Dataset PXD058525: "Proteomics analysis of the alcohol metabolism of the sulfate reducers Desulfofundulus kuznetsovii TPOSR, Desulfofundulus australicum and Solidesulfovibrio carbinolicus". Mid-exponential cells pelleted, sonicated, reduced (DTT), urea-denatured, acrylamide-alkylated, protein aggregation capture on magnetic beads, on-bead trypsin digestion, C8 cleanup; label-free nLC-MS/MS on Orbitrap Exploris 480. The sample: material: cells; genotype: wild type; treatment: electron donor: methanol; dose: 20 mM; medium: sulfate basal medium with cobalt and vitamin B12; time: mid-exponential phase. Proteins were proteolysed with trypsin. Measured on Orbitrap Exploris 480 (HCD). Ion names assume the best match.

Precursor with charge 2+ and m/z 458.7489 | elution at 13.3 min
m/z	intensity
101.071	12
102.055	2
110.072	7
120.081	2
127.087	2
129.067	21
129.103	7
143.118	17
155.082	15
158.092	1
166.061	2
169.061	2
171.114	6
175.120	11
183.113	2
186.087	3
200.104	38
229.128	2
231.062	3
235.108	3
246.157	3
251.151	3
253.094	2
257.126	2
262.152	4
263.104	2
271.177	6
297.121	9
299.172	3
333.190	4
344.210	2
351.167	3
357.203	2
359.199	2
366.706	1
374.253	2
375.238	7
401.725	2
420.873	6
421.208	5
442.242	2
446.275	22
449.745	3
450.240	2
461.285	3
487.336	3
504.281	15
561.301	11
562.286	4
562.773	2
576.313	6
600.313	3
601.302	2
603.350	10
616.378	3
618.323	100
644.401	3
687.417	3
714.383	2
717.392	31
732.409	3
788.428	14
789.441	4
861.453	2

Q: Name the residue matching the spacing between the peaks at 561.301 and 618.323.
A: Observed difference: 57.022. Matching residue: glycine (G). Residue mass: 57.021.

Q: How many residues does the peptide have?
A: The peptide has 10 residues.

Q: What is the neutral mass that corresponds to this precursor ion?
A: Taking the proton mass 1.00728 off the m/z and then multiplying by 2 gives 915.483 Da.

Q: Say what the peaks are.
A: 175.120 is y1+ +R, 246.157 is y2+ +A, 446.275 is y4+ +SL, 561.301 is y5+ +D, 618.323 is y6+ +G, 717.392 is y7+ +V, 359.199 is y7++, 788.428 is y8+ +A, 129.067 is b2+ +GA, 200.104 is b3+ +A, 299.172 is b4+ +V, 158.092 is y1-NH3+, 229.128 is y2-NH3+, 600.313 is y6-H2O+, 601.302 is y6-NH3+, 101.071 is a2+, 271.177 is a4+, 449.745 is p-H2O++, 450.240 is p-NH3++, 143.118 is internal AV-CO, 171.114 is internal AV

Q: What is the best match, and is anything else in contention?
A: GAAVGDSLAR, 0.99

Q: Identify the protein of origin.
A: Arginine--tRNA ligase (argS, A0A4P6HNX3, Solidesulfovibrio carbinolicus), residues 137 to 146.

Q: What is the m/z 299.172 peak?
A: The ion at m/z 299.172 is b4+, corresponding to the first 4 residues (GAAV), charge 1+.

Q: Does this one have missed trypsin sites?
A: There are none.

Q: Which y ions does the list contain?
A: y1, y2, y4, y5, y6, y7 and y8.